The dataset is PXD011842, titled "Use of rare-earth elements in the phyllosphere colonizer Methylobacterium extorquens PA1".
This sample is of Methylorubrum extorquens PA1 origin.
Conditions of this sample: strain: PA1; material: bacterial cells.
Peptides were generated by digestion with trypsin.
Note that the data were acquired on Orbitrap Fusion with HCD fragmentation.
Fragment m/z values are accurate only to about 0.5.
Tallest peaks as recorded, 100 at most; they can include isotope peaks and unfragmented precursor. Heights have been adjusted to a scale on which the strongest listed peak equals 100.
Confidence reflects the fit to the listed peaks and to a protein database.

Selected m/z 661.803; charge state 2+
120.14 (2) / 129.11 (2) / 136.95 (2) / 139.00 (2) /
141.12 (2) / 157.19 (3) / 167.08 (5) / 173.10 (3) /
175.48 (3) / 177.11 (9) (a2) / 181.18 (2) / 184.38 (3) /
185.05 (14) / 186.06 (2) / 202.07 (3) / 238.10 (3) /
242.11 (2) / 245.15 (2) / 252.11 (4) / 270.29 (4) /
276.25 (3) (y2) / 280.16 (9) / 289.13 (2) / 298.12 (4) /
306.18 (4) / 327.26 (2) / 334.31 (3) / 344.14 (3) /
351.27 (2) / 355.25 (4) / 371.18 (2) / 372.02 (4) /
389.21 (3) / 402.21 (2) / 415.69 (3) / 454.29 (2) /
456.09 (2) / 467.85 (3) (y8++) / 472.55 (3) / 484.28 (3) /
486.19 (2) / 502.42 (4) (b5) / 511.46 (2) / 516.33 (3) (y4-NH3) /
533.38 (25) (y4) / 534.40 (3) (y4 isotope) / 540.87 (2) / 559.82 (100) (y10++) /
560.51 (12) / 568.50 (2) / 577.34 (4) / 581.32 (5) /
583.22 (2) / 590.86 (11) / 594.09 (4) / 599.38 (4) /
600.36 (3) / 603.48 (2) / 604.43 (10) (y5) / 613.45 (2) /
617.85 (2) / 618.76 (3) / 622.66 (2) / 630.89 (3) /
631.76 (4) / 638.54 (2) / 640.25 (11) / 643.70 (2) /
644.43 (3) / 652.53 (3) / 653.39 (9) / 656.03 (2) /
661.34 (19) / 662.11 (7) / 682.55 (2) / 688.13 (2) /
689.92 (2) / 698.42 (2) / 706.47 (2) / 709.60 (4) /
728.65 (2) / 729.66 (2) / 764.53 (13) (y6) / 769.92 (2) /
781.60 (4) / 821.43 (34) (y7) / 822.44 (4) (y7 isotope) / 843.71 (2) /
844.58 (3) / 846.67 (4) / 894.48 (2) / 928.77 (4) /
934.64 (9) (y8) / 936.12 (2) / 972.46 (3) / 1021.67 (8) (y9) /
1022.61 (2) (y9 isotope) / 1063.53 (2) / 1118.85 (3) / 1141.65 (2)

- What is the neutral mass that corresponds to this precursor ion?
  Take the m/z, subtract 1.00728, multiply what remains by 2, and you get 1321.591 Da.

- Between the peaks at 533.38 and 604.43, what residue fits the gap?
  Gap: 71.05 | Match: alanine (A) | Residue mass: 71.04

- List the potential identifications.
  GFPSIGC(cam)APC(cam)TR
Certainty: high

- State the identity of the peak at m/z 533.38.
  The ion observed at m/z 533.38 is y4. It represents the last 4 residues (PCTR), charge 1+.

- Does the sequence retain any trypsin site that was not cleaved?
  None.

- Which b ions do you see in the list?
  b5.

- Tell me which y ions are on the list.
  y2, y4, y5, y6, y7, y8, y9 and y10.